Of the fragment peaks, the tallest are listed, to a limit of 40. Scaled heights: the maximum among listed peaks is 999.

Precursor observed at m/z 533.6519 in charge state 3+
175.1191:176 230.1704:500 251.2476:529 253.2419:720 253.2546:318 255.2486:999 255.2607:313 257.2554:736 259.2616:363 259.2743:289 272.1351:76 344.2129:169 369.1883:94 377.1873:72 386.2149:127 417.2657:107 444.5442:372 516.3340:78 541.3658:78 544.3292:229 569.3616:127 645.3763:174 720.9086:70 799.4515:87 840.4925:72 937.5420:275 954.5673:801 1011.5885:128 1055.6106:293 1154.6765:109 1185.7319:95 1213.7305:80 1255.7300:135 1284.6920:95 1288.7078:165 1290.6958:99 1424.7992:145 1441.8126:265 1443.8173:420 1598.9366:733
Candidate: [+229.1629]-NTVTPGGK[+229.1629]PNR
Confidence: 0.99
Calculated monoisotopic mass: 1597.9306 Da
Error: +2.1 ppm
Bond coverage: 7 of 10
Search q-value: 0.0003
Protein match: Large ribosomal subunit protein eL33 (A0A3Q2G7M4)
Location: 56-66
Protein's organism: Cyprinodon variegatus
Order taken from the database: P5-G6, G7-K8, P9-N10
Fragment ions: 175.12: y1, 230.17: cleaved tag, 272.14: y2-NH3, 344.21: b1, 369.19: y3-NH3, 386.21: y3, 417.27: a2, 516.33: a3, 544.33: b3, 569.36: K[+229.1629]PN internal, 645.38: b4, 799.45: b6, 840.49: y6-NH3, 937.54: y7-NH3, 954.57: y7, 1055.61: y8, 1154.68: y9, 1185.73: a8, 1213.73: b8, 1255.73: y10, 1598.94: parent

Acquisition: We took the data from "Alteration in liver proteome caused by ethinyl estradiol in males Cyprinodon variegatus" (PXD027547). Source organism: Cyprinodon variegatus. Conditions of this sample: run type: fraction series; material: liver; sex: male; TMT mix: 5 ethinyl estradiol 100 ng/L pools and 5 solvent control (DMSO) pools; time: 7 days exposure. Digest: trypsin. Data acquired on LTQ Orbitrap Elite.